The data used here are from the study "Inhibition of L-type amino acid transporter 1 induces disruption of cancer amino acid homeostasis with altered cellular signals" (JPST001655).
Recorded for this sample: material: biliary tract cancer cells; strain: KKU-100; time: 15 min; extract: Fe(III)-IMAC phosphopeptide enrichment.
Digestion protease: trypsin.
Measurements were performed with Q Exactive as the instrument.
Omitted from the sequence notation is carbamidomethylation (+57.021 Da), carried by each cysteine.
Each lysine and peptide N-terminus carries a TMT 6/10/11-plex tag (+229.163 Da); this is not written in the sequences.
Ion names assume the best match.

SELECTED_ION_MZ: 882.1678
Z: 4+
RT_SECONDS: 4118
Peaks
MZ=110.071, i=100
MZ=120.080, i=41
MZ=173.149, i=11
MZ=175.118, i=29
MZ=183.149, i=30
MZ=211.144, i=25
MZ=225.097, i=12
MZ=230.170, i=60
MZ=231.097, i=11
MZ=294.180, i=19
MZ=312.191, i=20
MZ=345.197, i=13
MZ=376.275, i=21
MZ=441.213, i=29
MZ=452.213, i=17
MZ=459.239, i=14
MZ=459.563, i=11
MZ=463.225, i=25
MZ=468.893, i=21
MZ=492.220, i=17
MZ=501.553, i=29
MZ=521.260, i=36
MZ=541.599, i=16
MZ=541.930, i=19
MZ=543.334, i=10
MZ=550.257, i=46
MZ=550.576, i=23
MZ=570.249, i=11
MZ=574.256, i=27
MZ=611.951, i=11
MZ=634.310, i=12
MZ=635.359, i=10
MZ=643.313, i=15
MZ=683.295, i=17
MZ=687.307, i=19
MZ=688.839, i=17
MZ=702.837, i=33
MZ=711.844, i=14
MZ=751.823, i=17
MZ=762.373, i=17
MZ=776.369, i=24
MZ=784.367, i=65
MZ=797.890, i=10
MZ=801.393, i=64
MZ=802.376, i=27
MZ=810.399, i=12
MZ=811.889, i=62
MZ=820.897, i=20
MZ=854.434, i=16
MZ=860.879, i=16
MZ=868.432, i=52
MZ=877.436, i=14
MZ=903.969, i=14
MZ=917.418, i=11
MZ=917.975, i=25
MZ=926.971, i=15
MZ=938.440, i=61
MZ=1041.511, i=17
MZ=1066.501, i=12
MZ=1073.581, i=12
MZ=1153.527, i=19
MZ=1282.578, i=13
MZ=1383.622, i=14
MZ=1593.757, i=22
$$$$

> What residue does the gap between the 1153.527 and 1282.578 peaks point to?
Difference 129.051, in line with glutamate (E) (residue mass 129.043).

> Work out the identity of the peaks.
{"imm(H)": 110.071, "imm(F)": 120.080, "y1": 175.118, "internal PL-CO": 183.149, "internal PL": 211.144, "internal HS": 225.097, "intact tag": 230.170, "internal TE": 231.097, "internal PLT-H2O": 294.180, "internal PLT": 312.191, "b1": 345.197, "y9^2+": 441.213, "b2": 459.239, "y5": 463.225, "b10^3+": 501.553, "b7-H3PO4^2+": 521.260, "y6": 550.257, "b11^3+": 550.576, "b7^2+": 570.249, "b12^3+": 574.256, "b13^3+": 611.951, "b9-H3PO4^2+": 634.310, "b9^2+": 683.295, "b10-H3PO4^2+": 702.837, "b10^2+": 751.823, "b11-H3PO4^2+": 776.369, "y8": 784.367, "b5": 802.376, "b12-H3PO4^2+": 811.889, "b12^2+": 860.879, "b13-H3PO4^2+": 868.432, "b13^2+": 917.418, "b14-H3PO4^2+": 917.975, "y10": 938.440, "b7-H3PO4": 1041.511, "y11": 1066.501, "y12": 1153.527, "y13": 1282.578, "y14": 1383.622, "y16": 1593.757}

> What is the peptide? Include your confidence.
DNVEDRT(ph)PEHFALVPLTESQGPPHSGSGSR
Estimated confidence: 99%
Lower-ranked matches: none